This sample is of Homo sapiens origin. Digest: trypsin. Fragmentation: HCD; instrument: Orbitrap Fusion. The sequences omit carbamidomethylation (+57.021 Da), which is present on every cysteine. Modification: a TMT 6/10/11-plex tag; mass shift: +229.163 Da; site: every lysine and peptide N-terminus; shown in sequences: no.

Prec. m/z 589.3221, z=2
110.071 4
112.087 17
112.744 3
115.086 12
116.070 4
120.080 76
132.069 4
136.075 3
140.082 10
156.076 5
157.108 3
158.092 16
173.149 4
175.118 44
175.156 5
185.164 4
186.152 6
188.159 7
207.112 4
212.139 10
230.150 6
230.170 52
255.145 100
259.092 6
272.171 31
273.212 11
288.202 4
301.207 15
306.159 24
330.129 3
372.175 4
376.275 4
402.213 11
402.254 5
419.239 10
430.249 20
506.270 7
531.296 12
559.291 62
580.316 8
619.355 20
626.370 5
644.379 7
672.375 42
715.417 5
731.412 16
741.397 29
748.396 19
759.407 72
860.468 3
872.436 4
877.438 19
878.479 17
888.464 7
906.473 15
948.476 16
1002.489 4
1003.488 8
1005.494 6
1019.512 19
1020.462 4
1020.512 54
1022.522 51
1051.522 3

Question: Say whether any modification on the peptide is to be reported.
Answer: None.

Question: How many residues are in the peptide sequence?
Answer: Number of residues: 8.

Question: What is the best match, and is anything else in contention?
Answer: AEELSFPR
ID confidence: almost certain, 99%
Also possible: n/a

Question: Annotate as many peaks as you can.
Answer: 112.087 R-NH3 immonium, 120.080 F immonium, 157.108 y1-H2O, 158.092 y1-NH3, 175.118 y1, 230.170 tag ion, 255.145 y2-NH3, 259.092 int(EE), 272.171 y2, 273.212 a1, 301.207 b1, 372.175 int(EEL), 402.213 y3-NH3, 402.254 a2, 419.239 y3, 430.249 b2, 506.270 y4, 531.296 a3, 559.291 b3, 580.316 precursor-H2O^2+, 619.355 y5, 644.379 a4, 672.375 b4, 731.412 a5, 741.397 b5-H2O, 748.396 y6, 759.407 b5, 877.438 y7, 878.479 a6, 888.464 b6-H2O, 906.473 b6